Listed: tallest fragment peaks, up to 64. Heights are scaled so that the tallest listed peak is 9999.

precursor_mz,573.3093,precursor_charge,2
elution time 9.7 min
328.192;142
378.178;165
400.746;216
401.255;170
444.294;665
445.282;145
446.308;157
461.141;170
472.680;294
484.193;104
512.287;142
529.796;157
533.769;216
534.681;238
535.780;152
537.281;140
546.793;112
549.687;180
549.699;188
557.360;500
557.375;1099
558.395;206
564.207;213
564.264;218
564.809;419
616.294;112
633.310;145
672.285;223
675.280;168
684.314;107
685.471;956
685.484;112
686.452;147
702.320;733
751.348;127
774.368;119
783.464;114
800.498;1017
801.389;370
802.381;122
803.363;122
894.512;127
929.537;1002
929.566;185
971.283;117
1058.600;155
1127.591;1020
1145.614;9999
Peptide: SEEDKLVVAR (99%)
Modifications: none | Theoretical neutral mass: 1144.6088 Da | Precursor error: -4.1 ppm | Intensity explained: 72% | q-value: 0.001 | Protein match: ATP synthase subunit beta (atpD, Q9A2V9) | Protein's organism: Caulobacter vibrioides | Measured neutral mass: 1144.604 Da | Cleavage: one end was not made by the enzyme
Ion assignments: y4 at 444.294, y5 at 557.375, y6 at 685.471, y7 at 800.498, y7(2+) at 400.746, y8 at 929.537, y9 at 1058.600, y9(2+) at 529.796, b6 at 702.320, b7 at 801.389, y3-NH3 at 328.192, y7-NH3 at 783.464, b6-H2O at 684.314, prec-NH3(2+) at 564.809, prec at 1145.614

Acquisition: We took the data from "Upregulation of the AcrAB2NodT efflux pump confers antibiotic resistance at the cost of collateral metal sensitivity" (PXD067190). Source organism: Caulobacter vibrioides. The study asks what physiological cost comes from constitutive upregulation of the AcrAB2NodT efflux pump in a Caulobacter vibrioides tipR deletion mutant, which is sensitive to copper and other transition metals. Whole-cell proteomes of exponential-phase cultures, treated with copper for one hour, were analysed by LC-MS/MS. Conditions of this sample: material: whole cells (total protein fraction). The digestion used trypsin. The instrument was timsTOF Pro.